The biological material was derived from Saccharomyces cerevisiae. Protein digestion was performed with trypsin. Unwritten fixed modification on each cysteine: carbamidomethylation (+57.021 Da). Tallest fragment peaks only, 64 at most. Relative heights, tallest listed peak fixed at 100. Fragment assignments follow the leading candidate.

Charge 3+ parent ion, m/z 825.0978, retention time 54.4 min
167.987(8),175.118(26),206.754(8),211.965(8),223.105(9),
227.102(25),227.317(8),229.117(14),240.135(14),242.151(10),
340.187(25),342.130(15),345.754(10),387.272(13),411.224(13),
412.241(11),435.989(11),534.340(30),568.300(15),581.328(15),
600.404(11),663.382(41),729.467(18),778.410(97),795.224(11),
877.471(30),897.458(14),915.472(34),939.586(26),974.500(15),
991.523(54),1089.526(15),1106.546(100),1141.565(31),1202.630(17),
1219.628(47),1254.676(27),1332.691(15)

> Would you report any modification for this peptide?
None to report.

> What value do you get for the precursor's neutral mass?
Computed: 2472.272 Da. Method: (m/z − 1.00728) × 3.

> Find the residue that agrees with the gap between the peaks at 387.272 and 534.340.
Gap: 147.068 | Match: phenylalanine (F) | Residue mass: 147.068

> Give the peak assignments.
- 175.118: y1+
- 227.102: internal PE
- 229.117: internal ID
- 240.135: b2-H2O+
- 242.151: internal IQ
- 340.187: internal PEL
- 342.130: internal DPE
- 387.272: y3+
- 534.340: y4+
- 568.300: internal PELLD
- 663.382: y5+
- 778.410: y6+
- 877.471: y7+
- 897.458: b8-H2O+
- 915.472: b8+
- 974.500: y8-NH3+
- 991.523: y8+
- 1089.526: y9-NH3+
- 1106.546: y9+
- 1141.565: b10+
- 1219.628: y10+
- 1254.676: b11+
- 1332.691: y11+

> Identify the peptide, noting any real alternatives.
EKTSIQIDPELLDNVDEFVIR
Confidence: confident, 99%